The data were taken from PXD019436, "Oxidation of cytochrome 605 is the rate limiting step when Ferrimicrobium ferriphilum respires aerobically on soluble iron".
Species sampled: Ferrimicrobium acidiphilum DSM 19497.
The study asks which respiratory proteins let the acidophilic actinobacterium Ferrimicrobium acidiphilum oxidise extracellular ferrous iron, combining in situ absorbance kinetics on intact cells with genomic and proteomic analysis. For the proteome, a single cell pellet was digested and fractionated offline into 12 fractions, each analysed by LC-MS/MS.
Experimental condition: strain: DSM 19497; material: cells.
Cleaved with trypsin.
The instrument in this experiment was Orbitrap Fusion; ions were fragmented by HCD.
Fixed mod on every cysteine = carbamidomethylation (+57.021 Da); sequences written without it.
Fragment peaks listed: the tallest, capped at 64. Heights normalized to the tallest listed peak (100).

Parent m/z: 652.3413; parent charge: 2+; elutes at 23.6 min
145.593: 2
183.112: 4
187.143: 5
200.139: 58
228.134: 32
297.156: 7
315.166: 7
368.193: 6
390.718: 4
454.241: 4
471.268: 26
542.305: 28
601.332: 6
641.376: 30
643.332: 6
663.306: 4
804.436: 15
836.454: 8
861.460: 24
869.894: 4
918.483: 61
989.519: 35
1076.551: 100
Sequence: NISAGGYVAPQAR
Confidence: 99%
Could also be: none close
Formula: C56H90N18O18
Precursor error: -0.0 ppm
Protein match: DUF885 domain-containing protein (FEAC_28530, A0A0D8FQJ5)
Marked peaks:
200.139: a2
228.134: b2
297.156: b3-H2O
315.166: b3
368.193: b4-H2O
454.241: y4-NH3
471.268: y4
542.305: y5
641.376: y6
643.332: precursor-H2O++
663.306: b7
804.436: y7
861.460: y8
918.483: y9
989.519: y10
1076.551: y11